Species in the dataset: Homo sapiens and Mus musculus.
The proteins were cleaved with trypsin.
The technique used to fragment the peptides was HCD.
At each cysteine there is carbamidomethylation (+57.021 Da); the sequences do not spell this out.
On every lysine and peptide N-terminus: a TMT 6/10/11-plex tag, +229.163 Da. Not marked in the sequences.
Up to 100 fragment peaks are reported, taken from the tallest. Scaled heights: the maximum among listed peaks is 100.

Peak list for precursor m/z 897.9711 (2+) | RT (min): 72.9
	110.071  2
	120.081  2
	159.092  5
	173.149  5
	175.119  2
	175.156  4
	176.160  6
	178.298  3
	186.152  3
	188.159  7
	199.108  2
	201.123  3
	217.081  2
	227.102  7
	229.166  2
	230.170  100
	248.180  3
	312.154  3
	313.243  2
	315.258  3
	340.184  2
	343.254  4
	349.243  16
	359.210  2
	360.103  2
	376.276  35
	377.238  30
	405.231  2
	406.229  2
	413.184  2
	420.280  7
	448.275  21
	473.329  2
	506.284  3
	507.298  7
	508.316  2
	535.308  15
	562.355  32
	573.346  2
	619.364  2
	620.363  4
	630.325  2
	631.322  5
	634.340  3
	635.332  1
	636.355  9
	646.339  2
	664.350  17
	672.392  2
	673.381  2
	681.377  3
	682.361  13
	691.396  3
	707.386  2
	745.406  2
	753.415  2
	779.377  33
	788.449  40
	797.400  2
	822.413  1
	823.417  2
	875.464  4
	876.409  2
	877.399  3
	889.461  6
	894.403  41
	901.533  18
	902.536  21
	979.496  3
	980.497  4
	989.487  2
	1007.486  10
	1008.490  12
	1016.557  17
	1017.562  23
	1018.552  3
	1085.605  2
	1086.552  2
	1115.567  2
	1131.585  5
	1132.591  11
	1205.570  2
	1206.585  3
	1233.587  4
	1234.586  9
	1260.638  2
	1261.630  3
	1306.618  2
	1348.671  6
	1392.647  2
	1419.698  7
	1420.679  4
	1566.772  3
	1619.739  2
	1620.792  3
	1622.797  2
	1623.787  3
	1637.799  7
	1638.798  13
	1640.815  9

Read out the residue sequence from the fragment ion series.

The uncharged mass of the precursor at m/z 897.9711 (2+) is 1793.928 Da.

The y series is read from the C-terminus and starts from water plus a proton (19.018):
y1 376.276: +357.258 = K(+229.16)
y2 562.355: +186.079 = W
y3 691.396: +129.041 = E
y4 788.449: +97.053 = P
y5 901.533: +113.084 = L/I
y6 1016.557: +115.024 = D
y7 1131.585: +115.028 = possibly D
y8 1260.638: +129.053 = E
From the final y ion to the full peptide (MH+): 534.30 = an unassigned stretch

With a proton (1.007) as the starting point, the b ladder from the N-terminus reads:
b1 377.238: +376.231 = F with the terminal +229.16
b2 448.275: +71.037 = A
b3 535.308: +87.033 = S
b4 664.350: +129.042 = E
b5 779.377: +115.027 = possibly D
b6 894.403: +115.026 = D
b7 1007.486: +113.083 = L/I
b9 1233.587: +226.101 = possibly E + P
Difference between MH+ less water and the last b ion: 543.34 = possibly K(+229.16) + W

Combined: FASE{115.027}DLPEWK. These steps give only the mass of each gap. Any L could be I.

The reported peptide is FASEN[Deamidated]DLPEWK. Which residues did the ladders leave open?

The gap of 115.027 is N[Deamidated], calculated 115.027.
Calculated mass 1793.924 Da; observed 1793.928 Da.

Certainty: 99%
Marked peaks:
376.276 → y1
562.355 → y2
691.396 → y3
788.449 → y4
901.533 → y5
1016.557 → y6
1131.585 → y7
1260.638 → y8
377.238 → b1
448.275 → b2
535.308 → b3
664.350 → b4
779.377 → b5
894.403 → b6
1007.486 → b7
1233.587 → b9
673.381 → y3-H2O
646.339 → b4-H2O
349.243 → a1
420.280 → a2
636.355 → a4
979.496 → a7
889.461 → prec-NH3++
199.108 → PE-CO internal
217.081 → SE internal
227.102 → PE internal
340.184 → LPE internal
360.103 → EN[Deamidated]D internal
413.184 → PEW internal
120.081 → imm(F)
159.092 → imm(W)
230.170 → intact tag
1008.490 → b7 M+1